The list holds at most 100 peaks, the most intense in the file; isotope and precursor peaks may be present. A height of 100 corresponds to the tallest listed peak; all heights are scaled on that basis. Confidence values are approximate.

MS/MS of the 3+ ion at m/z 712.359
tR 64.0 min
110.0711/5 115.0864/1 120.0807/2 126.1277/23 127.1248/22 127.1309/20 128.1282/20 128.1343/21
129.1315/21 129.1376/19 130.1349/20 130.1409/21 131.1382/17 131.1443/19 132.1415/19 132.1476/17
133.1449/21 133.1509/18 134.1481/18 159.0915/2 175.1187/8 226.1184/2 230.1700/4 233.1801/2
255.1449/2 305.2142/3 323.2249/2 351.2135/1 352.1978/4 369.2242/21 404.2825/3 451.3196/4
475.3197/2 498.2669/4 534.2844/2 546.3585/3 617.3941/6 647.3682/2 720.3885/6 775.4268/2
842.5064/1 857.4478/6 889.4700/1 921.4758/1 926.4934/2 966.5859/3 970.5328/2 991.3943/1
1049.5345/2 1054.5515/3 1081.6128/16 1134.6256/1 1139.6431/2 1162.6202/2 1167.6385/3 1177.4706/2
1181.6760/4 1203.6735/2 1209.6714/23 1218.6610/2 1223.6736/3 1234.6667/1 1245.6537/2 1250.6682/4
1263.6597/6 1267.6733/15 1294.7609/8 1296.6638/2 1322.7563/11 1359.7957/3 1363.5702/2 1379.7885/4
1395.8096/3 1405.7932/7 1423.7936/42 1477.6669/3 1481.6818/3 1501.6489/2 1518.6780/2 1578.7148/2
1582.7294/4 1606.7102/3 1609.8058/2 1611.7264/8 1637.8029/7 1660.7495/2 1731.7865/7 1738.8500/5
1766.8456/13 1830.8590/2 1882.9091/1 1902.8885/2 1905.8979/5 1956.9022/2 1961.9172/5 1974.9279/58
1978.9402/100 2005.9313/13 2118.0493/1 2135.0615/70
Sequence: (tmtpro)-VAAAPQVWAGC(cam)AEEPPR and a sodium ion in place of a proton (+21.982 Da), position not fixed by the fragments
Estimated confidence: strong
Protein: Drebrin (Dbn1, Q07266) | Position in protein: 441-457 | Species: Rattus norvegicus | Measured neutral mass: 2134.055 Da
Explained peaks:
175.1187,y1
369.2242,y3
498.2669,y4
1518.6780,y13
1660.7495,y15
1731.7865,y16
404.2825,b1
475.3197,b2
546.3585,b3
617.3941,b4
842.5064,b6
1637.8029,b13
1766.8456,b14
255.1449,y2-NH3
351.2135,y3-H2O
352.1978,y3-NH3
991.3943,y9-NH3
1177.4706,y10-NH3
1501.6489,y13-NH3
1609.8058,a13
1738.8500,a14
2135.0615,precursor
159.0915,imm(W)
305.2142,whole tag
126.1277,reporter ion
127.1248,reporter ion
127.1309,reporter ion
128.1282,reporter ion
128.1343,reporter ion
129.1315,reporter ion
129.1376,reporter ion
130.1349,reporter ion
130.1409,reporter ion
131.1382,reporter ion
131.1443,reporter ion
132.1415,reporter ion
132.1476,reporter ion
133.1449,reporter ion
133.1509,reporter ion
134.1481,reporter ion

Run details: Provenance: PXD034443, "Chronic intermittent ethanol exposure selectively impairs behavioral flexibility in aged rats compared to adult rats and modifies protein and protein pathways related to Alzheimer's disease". Material from Rattus norvegicus was analysed. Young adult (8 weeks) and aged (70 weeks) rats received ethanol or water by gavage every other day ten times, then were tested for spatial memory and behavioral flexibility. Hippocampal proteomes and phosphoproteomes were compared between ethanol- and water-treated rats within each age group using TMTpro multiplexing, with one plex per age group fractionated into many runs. Sample conditions: material: hippocampus; time: young adult (8 weeks old at start); tmt mix: ethanol gavage and water gavage rats; fraction: 24. Proteins were subjected to digestion with trypsin. The peptides were measured on Q Exactive HF.